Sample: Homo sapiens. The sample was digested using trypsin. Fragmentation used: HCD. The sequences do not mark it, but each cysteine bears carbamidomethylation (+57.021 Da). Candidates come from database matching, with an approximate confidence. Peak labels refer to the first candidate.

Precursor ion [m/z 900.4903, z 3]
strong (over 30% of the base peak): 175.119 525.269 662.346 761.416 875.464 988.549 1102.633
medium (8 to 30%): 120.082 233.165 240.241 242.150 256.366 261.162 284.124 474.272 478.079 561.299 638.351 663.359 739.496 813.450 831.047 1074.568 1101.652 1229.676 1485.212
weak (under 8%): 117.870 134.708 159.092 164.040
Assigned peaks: 175.119 y(1) +R, 474.272 y(4) +ALD, 561.299 y(5) +S, 662.346 y(6) +T, 761.416 y(7) +V, 875.464 y(8) +N, 988.549 y(9) +L, 1229.676 y(11) +QL, 813.450 y(15) 2+, 261.162 b(2) +FL, 1074.568 b(10), 233.165 a(2), 242.150 int. LQ, 284.124 int. EPG, 525.269 int. PGELQ, 638.351 int. PGELQL, 120.082 F immonium, 159.092 W immonium
Putative peptide: FLSALGGLWEPGELQLLNVTSALDR
Confidence: probable, 90%
Modifications: none | Chemical formula: C123H195N31O37 | Share of listed intensity explained: 77% | Cleavages seen: 10 of 24 | Protein: Alpha-sarcoglycan (SGCA, Q16586) | Protein's organism: Homo sapiens | Observed mass: 2698.449 Da